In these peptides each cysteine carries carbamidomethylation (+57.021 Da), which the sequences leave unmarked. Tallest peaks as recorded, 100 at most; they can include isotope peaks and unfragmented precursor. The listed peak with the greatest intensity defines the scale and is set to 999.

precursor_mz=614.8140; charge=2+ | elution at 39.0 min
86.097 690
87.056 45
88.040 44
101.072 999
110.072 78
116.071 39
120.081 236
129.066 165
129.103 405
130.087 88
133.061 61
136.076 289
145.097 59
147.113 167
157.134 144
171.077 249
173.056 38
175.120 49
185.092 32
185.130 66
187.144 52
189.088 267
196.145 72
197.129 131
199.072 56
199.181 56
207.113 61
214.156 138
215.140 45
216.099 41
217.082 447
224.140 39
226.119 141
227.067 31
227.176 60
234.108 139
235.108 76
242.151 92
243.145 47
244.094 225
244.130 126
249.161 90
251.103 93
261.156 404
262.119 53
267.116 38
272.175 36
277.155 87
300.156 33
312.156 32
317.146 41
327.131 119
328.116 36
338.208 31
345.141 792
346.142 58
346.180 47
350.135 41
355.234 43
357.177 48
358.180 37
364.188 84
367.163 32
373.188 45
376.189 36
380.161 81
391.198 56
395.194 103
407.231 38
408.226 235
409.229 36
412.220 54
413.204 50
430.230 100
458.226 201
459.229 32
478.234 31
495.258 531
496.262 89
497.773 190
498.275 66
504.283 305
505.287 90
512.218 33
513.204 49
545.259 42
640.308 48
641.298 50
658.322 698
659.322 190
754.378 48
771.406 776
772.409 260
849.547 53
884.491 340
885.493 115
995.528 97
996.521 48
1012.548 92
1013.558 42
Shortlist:
1. TDQIIYSFNK (confidence 99%)
Mods: none
Formula: C56H85N13O18
Error: -0.1 ppm
Explained intensity: 79%
Bonds covered: 8 of 9
Peaks accounted for:
| m/z | ion |
|---|---|
| 86.097 | Imm-L/I |
| 87.056 | Imm-N |
| 88.040 | Imm-D |
| 101.072 | Imm-Q |
| 120.081 | Imm-F |
| 129.103 | y1-18 |
| 130.087 | y1-17 |
| 136.076 | Imm-Y |
| 147.113 | y1 |
| 189.088 | a2 |
| 199.072 | b2-18 |
| 199.181 | internal II-28 |
| 207.113 | internal SF-28 |
| 214.156 | internal QI-28 |
| 216.099 | internal DQ-28 |
| 217.082 | b2 |
| 227.176 | internal II |
| 235.108 | internal SF |
| 242.151 | internal QI |
| 243.145 | y2-18 |
| 244.094 | internal DQ |
| 244.130 | y2-17 |
| 249.161 | internal IY-28 |
| 251.103 | internal YS |
| 261.156 | y2 |
| 262.119 | internal FN |
| 277.155 | internal IY |
| 317.146 | a3 |
| 327.131 | b3-18 |
| 328.116 | b3-17 |
| 345.141 | b3 |
| 346.142 | b3+i |
| 346.180 | internal IYS-18 |
| 355.234 | internal QII |
| 357.177 | internal DQI |
| 364.188 | internal IYS |
| 391.198 | y3-17 |
| 408.226 | y3 |
| 409.229 | y3+i |
| 430.230 | a4 |
| 458.226 | b4 |
| 459.229 | b4+i |
| 478.234 | y4-17 |
| 495.258 | y4 |
| 496.262 | y4+i |
| 497.773 | y8-18^2 |
| 498.275 | y8-18^2+i |
| 512.218 | internal YSFN |
| 640.308 | y5-18 |
| 641.298 | y5-17 |
| 658.322 | y5 |
| 659.322 | y5+i |
| 754.378 | y6-17 |
| 771.406 | y6 |
| 772.409 | y6+i |
| 884.491 | y7 |
| 885.493 | y7+i |
| 995.528 | y8-17 |
| 1012.548 | y8 |
| 1013.558 | y8+i |

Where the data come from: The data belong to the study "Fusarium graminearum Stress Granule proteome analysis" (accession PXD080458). Taxonomy: Fusarium graminearum. Sample conditions: extract: stress granule-enriched fraction. enzyme=trypsin. Note that the instrument was Q Exactive.